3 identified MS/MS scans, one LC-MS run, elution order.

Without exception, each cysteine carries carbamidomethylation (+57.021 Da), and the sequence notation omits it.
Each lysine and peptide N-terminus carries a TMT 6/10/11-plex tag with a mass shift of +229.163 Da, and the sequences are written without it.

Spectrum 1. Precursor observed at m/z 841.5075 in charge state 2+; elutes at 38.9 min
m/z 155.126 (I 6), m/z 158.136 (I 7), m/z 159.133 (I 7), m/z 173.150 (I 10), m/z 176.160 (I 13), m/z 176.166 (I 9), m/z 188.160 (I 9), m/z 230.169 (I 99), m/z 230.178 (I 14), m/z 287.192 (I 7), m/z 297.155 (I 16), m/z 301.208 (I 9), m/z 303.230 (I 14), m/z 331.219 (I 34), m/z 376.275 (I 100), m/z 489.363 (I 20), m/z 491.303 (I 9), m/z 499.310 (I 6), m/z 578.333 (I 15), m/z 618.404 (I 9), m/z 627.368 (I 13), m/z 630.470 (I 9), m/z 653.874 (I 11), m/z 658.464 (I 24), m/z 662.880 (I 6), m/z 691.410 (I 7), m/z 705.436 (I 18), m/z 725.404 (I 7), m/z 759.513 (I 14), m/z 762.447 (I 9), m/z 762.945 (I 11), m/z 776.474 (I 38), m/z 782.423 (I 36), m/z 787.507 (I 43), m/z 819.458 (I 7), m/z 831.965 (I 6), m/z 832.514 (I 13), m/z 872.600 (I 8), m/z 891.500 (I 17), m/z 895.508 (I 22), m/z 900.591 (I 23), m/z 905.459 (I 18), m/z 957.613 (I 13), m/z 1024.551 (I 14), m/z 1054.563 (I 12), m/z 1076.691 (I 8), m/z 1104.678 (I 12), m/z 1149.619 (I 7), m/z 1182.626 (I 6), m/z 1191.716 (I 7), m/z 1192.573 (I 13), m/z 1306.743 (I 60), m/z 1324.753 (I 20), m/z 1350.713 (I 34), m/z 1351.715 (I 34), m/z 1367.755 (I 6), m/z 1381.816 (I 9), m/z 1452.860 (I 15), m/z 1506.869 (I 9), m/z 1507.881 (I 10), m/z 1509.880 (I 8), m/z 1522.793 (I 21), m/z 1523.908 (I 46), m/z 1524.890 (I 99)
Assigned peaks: 376.275 = y1, 491.303 = y2, 578.333 = y3, 725.404 = y4, 782.423 = y5, 895.508 = y6, 1024.551 = y7, 1381.816 = y8, 691.410 = y8²⁺, 301.208 = b1, 658.464 = b2, 787.507 = b3, 900.591 = b4, 957.613 = b5, 1104.678 = b6, 1191.716 = b7, 1306.743 = b8, 653.874 = b8²⁺, 630.470 = a2, 759.513 = a3, 872.600 = a4, 1076.691 = a6, 230.169 = whole tag
First choice: AKEIGFSDK - 0.99
Error: -0.9 ppm; Share of listed intensity explained: 45%; Precursor neutral mass: 1681.000 Da

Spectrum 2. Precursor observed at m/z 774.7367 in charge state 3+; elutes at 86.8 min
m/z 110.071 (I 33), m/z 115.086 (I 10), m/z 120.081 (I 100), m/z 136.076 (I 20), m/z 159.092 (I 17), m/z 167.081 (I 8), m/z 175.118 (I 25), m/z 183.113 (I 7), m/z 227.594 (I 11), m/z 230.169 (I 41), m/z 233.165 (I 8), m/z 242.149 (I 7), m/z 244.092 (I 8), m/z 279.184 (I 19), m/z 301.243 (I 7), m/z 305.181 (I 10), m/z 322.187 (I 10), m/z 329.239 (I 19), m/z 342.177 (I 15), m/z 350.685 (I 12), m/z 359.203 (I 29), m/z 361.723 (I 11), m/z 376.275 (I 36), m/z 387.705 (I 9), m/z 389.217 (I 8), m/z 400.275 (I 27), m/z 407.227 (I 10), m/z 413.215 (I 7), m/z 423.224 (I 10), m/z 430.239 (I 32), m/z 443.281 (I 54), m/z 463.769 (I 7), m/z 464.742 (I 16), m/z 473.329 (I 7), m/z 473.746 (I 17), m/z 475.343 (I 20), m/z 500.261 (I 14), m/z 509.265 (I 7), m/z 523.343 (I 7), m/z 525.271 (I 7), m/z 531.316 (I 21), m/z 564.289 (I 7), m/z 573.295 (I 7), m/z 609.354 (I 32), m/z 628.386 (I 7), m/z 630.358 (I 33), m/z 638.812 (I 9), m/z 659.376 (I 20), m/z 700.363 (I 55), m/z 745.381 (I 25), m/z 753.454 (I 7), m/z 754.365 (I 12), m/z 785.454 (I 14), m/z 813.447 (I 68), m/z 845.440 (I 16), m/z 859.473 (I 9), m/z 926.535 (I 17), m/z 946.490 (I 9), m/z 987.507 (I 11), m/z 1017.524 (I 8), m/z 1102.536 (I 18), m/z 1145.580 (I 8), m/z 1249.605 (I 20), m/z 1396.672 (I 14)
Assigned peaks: 175.118 = y1, 359.203 = y3, 430.239 = y4, 630.358 = y6, 745.381 = y7, 987.507 = y9, 1102.536 = y10, 1249.605 = y11, 1396.672 = y12, 443.281 = b3, 700.363 = b5, 813.447 = b6, 926.535 = b7, 342.177 = y3-NH3, 413.215 = y4-NH3, 785.454 = a6, 120.081 = imm(F), 230.169 = whole tag
First choice: AAAPCIIFFDELDSLAPSR - 0.99
Error: -2.0 ppm; Share of listed intensity explained: 49%; Precursor neutral mass: 2321.188 Da

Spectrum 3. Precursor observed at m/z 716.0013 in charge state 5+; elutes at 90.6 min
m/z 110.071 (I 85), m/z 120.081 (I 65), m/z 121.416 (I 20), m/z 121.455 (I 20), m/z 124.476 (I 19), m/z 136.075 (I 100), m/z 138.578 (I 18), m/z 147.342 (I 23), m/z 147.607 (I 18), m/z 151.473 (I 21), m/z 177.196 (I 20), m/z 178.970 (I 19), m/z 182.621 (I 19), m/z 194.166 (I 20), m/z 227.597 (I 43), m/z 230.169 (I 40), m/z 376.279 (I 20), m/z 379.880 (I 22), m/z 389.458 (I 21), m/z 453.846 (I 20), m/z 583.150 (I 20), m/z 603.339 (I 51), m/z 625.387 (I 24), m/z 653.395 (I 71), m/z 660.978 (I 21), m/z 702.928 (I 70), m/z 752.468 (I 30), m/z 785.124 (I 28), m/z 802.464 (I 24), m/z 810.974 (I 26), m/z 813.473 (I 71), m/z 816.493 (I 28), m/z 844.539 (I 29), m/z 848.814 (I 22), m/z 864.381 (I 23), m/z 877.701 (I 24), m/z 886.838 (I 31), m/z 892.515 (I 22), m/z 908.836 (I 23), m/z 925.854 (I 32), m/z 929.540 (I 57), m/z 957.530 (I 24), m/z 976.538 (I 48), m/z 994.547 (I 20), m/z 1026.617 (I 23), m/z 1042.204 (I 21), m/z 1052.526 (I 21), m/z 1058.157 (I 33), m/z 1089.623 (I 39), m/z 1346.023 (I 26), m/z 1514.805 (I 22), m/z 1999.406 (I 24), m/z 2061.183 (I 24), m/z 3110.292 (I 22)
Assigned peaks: 376.279 = y1, 653.395 = y10²⁺, 702.928 = y11²⁺, 752.468 = y12²⁺, 816.493 = y13²⁺, 929.540 = y15²⁺, 603.339 = b3, 813.473 = b5, 976.538 = b6, 1089.623 = b7, 136.075 = imm(Y), 230.169 = whole tag
First choice: LMEPIYLVEIQCPEQVVGGIYGVLNRK - 0.90
Error: +1.1 ppm; Share of listed intensity explained: 37%; Precursor neutral mass: 3574.970 Da

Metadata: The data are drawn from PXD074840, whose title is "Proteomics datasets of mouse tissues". Source species: Mus musculus. Tissue-resolved proteome and N-glycoproteome atlas of adult male and female C57BL/6N mice across many tissues. Each tissue was analysed as a TMT 11-plex set of five males and five females plus a pooled reference. Recorded for this sample: strain: C57BL/6N; sex: male and female mixed in TMT set. The digesting enzyme was trypsin. Spectra from Orbitrap Exploris 240, fragmentation method HCD.